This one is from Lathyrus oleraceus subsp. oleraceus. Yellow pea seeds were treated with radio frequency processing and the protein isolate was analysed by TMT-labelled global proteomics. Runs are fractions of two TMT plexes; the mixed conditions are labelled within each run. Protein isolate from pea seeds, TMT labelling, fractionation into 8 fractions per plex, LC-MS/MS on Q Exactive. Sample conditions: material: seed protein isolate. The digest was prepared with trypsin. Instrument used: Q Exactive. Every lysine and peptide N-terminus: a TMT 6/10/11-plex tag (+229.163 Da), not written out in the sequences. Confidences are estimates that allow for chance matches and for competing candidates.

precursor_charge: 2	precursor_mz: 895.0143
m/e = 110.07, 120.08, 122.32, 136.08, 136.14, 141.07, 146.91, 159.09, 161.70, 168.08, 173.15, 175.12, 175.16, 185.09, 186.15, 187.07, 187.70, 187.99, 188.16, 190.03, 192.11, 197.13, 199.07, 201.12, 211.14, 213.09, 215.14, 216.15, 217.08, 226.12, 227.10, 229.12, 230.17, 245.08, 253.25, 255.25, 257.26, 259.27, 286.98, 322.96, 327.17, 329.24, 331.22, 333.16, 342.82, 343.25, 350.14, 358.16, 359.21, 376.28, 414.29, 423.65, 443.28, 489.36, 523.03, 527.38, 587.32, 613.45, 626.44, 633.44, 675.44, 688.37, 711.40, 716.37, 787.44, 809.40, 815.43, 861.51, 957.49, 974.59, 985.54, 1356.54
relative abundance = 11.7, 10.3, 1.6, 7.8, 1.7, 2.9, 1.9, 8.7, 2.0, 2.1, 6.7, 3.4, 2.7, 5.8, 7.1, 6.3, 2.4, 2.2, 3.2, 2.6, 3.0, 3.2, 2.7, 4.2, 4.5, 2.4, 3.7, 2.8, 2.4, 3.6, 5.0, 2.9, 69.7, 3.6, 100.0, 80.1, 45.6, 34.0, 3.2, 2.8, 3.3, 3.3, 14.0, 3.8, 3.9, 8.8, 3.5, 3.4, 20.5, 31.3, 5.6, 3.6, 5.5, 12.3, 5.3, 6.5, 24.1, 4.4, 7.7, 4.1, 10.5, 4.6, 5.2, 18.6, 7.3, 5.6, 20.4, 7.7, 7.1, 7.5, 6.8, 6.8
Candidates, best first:
1. ELDEVLGEWLK [0.99]
Mods: only the fixed ones | Elemental formula: C77[13C]8H135N15[15N]2O24 | Calculated monoisotopic mass: 1788.0075 Da | Intensity explained: 35% | Bonds covered: 9 of 10 | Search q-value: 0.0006 | Order not shown by the fragments: L2-D3
Annotated peaks: 230.17 = cleaved tag, 376.28 = y1, 587.32 = b3, 359.21 = b1, 815.43 = b5, 716.37 = b4, 331.22 = a1, 489.36 = y2, 675.44 = y3, 159.09 = imm W, 861.51 = y5, 974.59 = y6, 787.44 = a5, 985.54 = b7, 688.37 = a4, 358.16 = LDE internal